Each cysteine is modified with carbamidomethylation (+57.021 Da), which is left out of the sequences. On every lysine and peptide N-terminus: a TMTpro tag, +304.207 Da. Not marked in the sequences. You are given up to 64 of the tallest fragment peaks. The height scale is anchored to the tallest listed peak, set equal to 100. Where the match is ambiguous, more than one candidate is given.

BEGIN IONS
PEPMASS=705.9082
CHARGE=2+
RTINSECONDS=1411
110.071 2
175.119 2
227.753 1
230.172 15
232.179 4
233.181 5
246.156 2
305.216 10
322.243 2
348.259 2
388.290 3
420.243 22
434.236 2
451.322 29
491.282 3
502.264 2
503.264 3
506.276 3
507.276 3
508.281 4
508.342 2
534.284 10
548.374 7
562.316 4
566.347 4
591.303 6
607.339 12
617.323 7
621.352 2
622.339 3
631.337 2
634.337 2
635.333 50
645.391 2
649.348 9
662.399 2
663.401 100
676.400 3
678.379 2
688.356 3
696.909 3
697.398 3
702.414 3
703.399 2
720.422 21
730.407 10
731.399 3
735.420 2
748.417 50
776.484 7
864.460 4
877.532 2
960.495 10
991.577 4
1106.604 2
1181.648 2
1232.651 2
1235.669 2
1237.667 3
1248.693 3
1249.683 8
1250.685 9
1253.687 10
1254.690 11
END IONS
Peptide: DNTIPDK 99%
Molecular formula: C49[13C]14H105N11[15N]4O20 | Calculated monoisotopic mass: 1409.8011 Da | Precursor error: +0.5 ppm | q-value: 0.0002 | Species: Homo sapiens | Measured neutral mass: 1409.802 Da | Residues the ladder does not order: none
Ions assigned:
| m/z | ion |
|---|---|
| 451.322 | y1 |
| 566.347 | y2 |
| 663.401 | y3 |
| 776.484 | y4 |
| 877.532 | y5 |
| 991.577 | y6 |
| 420.243 | b1 |
| 534.284 | b2 |
| 635.333 | b3 |
| 748.417 | b4 |
| 960.495 | b6 |
| 645.391 | y3-H2O |
| 617.323 | b3-H2O |
| 730.407 | b4-H2O |
| 607.339 | a3 |
| 720.422 | a4 |
| 696.909 | precursor-H2O²⁺ |
| 697.398 | precursor-NH3²⁺ |
| 305.216 | whole tag |

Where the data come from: Source species: Homo sapiens. Digestion: trypsin. Ion dissociation was performed by HCD.